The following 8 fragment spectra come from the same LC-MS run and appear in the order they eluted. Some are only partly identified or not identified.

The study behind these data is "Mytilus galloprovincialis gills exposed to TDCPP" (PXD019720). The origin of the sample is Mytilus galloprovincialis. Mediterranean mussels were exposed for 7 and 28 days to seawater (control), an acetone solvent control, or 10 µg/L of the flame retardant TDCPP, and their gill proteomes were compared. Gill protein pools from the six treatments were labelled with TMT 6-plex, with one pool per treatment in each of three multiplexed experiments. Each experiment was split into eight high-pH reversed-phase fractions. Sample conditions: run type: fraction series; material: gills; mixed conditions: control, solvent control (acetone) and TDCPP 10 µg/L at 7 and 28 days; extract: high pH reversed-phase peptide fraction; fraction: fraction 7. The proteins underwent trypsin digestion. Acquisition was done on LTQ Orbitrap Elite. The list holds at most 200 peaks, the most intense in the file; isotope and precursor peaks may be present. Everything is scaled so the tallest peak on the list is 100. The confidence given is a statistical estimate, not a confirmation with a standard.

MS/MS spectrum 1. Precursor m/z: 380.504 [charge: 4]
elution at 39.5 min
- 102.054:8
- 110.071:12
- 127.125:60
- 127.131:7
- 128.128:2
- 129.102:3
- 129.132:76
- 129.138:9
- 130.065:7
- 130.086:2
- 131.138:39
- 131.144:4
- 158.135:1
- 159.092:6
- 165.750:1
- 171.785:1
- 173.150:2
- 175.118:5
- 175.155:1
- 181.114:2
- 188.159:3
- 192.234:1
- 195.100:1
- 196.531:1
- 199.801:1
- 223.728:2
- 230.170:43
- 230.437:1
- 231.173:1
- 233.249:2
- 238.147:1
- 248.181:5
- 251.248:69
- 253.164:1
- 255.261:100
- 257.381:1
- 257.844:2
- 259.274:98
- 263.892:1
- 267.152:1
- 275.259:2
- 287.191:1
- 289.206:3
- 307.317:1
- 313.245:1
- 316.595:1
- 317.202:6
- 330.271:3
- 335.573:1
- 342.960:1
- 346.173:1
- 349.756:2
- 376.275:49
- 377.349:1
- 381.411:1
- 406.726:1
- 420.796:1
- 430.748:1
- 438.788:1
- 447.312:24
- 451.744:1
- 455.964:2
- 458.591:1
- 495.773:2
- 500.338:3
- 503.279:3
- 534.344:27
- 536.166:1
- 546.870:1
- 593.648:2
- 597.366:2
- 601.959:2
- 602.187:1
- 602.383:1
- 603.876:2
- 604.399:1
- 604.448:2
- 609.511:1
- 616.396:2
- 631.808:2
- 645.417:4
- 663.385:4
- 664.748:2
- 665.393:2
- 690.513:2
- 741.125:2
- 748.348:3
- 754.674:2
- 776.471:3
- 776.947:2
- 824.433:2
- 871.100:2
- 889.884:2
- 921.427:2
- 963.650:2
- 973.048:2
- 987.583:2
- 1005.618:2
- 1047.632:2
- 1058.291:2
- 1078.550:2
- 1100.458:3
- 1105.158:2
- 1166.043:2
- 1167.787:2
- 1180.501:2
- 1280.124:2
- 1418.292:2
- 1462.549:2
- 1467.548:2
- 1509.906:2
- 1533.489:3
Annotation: y1 376.275, y2 447.312, y3 534.344, y4 663.385, y5 776.471, E immonium 102.054, tag ion 230.170, tag reporter 127.125, tag reporter 127.131, tag reporter 128.128, tag reporter 129.132, tag reporter 129.138, tag reporter 131.138, tag reporter 131.144, tag ion isotope 231.173
Peptide: (+229.16)-K(+229.16)RLESAK(+229.16)
Probability correct: 0.90
Bonds covered: 5 of 6
Precursor neutral mass: 1517.987 Da
Order not shown by the fragments: K1-R2

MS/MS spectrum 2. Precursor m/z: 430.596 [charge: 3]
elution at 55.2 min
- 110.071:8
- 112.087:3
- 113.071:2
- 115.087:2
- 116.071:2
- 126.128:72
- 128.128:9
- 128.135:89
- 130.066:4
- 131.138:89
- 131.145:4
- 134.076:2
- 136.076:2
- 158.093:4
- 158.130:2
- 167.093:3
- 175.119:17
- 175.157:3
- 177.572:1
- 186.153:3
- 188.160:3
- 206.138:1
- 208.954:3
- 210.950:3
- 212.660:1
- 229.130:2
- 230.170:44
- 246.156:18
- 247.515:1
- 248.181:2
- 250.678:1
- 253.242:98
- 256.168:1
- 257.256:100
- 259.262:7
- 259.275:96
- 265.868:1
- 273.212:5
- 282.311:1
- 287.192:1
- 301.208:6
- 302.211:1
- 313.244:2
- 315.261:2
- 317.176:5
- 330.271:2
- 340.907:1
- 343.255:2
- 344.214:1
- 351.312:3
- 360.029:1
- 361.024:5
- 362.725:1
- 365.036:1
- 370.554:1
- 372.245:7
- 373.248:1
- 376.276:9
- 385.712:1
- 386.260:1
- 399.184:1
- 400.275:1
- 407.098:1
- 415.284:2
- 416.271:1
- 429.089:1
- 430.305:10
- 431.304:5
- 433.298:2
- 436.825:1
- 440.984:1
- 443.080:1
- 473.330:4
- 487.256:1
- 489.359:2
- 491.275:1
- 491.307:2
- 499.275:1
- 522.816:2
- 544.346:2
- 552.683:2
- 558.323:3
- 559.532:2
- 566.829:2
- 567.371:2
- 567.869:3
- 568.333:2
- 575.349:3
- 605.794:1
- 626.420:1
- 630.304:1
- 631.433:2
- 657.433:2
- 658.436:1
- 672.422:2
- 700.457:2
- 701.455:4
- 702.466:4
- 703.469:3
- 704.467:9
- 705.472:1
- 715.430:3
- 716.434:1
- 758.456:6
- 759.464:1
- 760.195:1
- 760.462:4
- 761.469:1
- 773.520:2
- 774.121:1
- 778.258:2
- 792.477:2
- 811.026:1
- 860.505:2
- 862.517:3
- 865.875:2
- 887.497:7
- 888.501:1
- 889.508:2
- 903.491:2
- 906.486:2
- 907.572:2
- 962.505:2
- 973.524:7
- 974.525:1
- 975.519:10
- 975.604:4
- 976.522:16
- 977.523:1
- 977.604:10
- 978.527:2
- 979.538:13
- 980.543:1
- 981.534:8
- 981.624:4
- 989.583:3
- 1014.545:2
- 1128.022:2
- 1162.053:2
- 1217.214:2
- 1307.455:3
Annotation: y1 175.119, y2 246.156, b1 301.208, b2 372.245, b3 558.323, b5^2+ 522.816, y1-NH3 158.093, y2-NH3 229.130, y4-NH3 715.430, a1 273.212, R-NH3 immonium 112.087, tag ion 230.170, tag reporter 126.128, tag reporter 128.128, tag reporter 128.135, tag reporter 131.138, tag reporter 131.145, b1 isotope 302.211, b2 isotope 373.248, y4-NH3 isotope 716.434
Peptide: (+229.16)-AAWK(+229.16)EAR
Probability correct: 0.65
Close rivals: something unlisted, 0.35
Precursor neutral mass: 1288.766 Da

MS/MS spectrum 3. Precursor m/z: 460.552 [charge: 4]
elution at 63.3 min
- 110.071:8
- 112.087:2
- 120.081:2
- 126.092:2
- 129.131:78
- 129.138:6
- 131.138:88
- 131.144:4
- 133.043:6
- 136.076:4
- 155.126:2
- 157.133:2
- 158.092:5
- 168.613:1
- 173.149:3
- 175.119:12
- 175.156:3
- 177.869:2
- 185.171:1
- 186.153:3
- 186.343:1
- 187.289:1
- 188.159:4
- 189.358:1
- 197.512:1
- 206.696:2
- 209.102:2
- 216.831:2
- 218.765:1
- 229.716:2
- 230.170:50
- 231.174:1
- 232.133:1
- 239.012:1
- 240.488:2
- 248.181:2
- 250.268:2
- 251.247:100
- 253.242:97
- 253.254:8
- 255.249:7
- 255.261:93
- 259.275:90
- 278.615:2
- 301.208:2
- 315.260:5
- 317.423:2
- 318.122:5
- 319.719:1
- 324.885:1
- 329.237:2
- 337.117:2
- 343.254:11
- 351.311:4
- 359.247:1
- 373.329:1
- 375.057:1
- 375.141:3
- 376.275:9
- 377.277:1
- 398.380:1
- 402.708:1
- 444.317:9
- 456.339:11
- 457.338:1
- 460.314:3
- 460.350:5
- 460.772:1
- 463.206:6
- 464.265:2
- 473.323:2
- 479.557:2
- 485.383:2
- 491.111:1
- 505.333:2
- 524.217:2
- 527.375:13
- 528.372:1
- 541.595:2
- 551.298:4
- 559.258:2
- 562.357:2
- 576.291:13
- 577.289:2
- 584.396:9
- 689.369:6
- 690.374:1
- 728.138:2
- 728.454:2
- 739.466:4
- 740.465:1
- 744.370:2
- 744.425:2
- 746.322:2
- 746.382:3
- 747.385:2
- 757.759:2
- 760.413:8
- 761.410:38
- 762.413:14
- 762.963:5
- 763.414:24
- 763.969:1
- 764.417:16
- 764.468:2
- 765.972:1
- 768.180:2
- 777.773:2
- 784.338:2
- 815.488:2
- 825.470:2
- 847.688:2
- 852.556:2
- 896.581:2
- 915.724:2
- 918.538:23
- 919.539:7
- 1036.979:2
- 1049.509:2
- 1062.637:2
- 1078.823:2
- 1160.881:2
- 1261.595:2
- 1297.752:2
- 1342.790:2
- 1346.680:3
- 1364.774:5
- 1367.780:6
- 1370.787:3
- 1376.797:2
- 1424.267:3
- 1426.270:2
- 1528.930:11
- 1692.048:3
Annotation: no ion series assigned
Peptide: not identified
Precursor neutral mass: 1838.179 Da

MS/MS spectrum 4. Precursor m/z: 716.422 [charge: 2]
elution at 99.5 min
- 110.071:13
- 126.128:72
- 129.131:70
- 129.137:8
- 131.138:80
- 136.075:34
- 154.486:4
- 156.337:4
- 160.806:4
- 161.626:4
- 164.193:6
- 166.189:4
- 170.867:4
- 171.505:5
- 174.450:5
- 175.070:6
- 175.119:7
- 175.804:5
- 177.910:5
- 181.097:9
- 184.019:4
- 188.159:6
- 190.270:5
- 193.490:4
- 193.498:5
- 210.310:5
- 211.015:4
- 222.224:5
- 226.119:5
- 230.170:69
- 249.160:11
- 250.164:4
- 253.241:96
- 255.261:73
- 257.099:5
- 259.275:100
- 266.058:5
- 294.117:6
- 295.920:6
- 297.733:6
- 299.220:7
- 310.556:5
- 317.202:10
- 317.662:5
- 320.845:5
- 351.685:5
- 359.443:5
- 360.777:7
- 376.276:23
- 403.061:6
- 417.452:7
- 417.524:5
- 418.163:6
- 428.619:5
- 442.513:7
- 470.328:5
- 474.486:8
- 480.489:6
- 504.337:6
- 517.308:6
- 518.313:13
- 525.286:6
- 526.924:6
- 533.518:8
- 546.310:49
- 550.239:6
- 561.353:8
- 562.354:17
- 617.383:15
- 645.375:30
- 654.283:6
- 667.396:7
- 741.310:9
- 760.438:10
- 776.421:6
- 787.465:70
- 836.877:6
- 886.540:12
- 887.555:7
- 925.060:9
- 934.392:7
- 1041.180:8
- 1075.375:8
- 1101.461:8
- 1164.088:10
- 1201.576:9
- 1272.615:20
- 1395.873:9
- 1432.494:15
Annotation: y1 376.276, y2 562.354, y4 787.465, y5 886.540, b1 317.202, b3 546.310, b4 645.375, a3 518.313, a4 617.383, tag ion 230.170, tag reporter 126.128, tag reporter 129.131, tag reporter 129.137, tag reporter 131.138
Peptide: (+229.16)-STQVPQWK(+229.16)
Probability correct: 0.45
Close rivals: something unlisted, 0.55
Precursor neutral mass: 1430.829 Da

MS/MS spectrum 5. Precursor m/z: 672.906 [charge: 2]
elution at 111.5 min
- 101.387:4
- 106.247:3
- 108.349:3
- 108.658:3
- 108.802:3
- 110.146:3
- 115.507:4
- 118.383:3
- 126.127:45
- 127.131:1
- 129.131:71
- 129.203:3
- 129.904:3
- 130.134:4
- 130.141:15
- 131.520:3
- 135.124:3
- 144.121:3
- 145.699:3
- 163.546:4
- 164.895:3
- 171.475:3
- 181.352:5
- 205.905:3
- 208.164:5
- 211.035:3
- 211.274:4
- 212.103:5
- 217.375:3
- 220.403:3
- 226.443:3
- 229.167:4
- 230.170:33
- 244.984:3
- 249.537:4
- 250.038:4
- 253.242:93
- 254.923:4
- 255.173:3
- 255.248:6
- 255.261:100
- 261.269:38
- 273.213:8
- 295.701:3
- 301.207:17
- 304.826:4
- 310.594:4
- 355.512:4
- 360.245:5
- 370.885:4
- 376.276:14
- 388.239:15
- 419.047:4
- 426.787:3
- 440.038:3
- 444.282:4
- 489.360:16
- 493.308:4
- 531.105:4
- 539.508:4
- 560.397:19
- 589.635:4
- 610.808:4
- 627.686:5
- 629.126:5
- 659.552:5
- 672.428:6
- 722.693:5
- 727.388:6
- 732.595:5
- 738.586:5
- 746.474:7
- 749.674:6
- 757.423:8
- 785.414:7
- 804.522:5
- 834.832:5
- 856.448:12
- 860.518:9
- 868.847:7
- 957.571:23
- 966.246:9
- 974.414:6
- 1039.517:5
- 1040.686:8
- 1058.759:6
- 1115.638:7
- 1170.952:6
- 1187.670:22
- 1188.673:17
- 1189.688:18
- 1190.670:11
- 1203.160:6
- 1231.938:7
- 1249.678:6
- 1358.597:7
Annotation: y1 376.276, y2 489.360, y3 560.397, y4 746.474, y5 860.518, y6 957.571, b1 301.207, b2 388.239, b5 785.414, b6 856.448, a1 273.213, a2 360.245, a5 757.423, tag ion 230.170, tag reporter 126.127, tag reporter 127.131, tag reporter 129.131, tag reporter 130.134, tag reporter 130.141
Peptide: (+229.16)-ASPNWALK(+229.16)
Probability correct: 0.95
Bonds covered: 7 of 7
Protein: VWFA domain-containing protein (MGAL_10B084204, A0A8B6ELA5)
Precursor neutral mass: 1343.797 Da
Order not shown by the fragments: none

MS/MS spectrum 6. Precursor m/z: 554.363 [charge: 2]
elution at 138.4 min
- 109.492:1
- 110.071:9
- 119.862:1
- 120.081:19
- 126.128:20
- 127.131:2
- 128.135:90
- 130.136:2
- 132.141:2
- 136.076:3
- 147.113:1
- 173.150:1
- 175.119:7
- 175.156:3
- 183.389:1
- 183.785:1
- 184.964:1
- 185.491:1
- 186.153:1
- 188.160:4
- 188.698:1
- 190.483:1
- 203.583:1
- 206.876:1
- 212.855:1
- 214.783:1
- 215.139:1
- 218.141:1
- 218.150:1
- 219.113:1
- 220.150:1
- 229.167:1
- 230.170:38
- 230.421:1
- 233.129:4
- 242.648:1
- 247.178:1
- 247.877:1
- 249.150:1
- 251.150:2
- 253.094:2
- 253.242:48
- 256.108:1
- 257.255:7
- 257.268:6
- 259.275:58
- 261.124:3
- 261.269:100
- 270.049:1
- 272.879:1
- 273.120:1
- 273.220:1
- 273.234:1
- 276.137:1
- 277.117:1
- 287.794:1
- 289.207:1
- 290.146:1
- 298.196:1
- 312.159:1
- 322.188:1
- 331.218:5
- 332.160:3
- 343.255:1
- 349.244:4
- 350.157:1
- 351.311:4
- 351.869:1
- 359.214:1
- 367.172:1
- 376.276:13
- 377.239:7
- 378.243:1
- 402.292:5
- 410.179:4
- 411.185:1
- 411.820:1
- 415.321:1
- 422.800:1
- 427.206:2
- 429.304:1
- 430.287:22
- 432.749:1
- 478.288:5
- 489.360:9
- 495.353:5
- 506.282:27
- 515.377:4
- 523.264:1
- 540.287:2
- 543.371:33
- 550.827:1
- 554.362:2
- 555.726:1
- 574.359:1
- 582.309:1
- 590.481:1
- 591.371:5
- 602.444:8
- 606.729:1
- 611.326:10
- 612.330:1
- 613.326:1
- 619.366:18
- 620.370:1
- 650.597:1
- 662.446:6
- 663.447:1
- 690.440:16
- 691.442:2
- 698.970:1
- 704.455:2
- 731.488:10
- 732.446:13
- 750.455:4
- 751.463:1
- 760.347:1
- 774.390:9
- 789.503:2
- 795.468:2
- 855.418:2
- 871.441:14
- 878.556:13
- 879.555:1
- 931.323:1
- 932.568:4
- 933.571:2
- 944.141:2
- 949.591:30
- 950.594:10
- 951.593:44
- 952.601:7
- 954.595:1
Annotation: no ion series assigned
Peptide: unassigned
Precursor neutral mass: 1106.711 Da

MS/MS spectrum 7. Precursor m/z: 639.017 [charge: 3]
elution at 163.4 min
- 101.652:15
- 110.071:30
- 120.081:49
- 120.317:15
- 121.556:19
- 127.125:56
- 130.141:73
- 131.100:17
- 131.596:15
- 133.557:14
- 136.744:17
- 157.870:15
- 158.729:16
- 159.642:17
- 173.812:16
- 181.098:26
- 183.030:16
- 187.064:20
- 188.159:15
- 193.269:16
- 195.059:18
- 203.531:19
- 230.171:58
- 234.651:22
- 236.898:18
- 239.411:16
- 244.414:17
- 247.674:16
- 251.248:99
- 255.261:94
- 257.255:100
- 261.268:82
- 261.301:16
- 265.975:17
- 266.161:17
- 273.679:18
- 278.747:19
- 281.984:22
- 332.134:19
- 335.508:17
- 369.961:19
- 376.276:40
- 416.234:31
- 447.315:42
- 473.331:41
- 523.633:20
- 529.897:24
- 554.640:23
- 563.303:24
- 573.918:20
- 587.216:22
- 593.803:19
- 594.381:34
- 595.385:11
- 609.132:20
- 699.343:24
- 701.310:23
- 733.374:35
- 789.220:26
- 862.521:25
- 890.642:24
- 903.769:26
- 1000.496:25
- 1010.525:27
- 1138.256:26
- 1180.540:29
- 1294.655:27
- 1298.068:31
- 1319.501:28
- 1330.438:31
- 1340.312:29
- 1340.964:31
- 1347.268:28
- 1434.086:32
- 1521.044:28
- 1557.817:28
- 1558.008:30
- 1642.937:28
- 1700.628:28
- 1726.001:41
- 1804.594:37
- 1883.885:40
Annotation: y1 376.276, y2 447.315, y3 594.381, b2 416.234, b3 563.303, b5-H2O 733.374, F immonium 120.081, tag ion 230.171, tag reporter 127.125, tag reporter 130.141, y3 isotope 595.385
Peptide: (+229.16)-ADFSTFPTPQFAK(+229.16)
Probability correct: 0.50
Close rivals: something unlisted, 0.50
Precursor neutral mass: 1914.029 Da

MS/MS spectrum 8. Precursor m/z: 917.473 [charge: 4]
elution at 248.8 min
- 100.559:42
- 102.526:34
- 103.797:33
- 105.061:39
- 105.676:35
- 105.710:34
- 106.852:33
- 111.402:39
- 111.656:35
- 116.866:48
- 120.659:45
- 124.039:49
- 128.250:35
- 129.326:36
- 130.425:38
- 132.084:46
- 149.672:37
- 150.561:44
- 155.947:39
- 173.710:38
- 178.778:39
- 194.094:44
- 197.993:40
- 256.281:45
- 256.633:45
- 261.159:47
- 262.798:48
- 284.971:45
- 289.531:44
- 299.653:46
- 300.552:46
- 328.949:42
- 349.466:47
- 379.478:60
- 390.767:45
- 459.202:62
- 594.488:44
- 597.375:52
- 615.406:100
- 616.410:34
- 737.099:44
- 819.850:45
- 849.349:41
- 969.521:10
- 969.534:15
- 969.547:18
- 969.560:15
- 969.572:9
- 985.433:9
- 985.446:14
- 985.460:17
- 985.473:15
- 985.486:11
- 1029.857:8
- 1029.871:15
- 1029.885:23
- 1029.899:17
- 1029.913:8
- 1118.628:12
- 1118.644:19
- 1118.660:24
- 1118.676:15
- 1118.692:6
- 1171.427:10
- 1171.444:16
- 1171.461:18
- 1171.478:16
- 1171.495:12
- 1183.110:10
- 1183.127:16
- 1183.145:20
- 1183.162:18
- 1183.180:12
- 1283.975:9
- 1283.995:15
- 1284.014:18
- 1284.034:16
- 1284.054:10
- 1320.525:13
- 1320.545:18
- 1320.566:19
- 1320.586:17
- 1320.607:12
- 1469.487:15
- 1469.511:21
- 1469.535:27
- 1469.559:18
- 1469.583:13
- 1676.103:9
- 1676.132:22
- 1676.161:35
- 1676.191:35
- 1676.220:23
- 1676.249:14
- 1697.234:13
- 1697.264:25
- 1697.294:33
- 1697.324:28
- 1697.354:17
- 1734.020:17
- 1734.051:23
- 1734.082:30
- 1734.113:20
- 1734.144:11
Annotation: no ion series assigned
Peptide: unknown
Precursor neutral mass: 3665.863 Da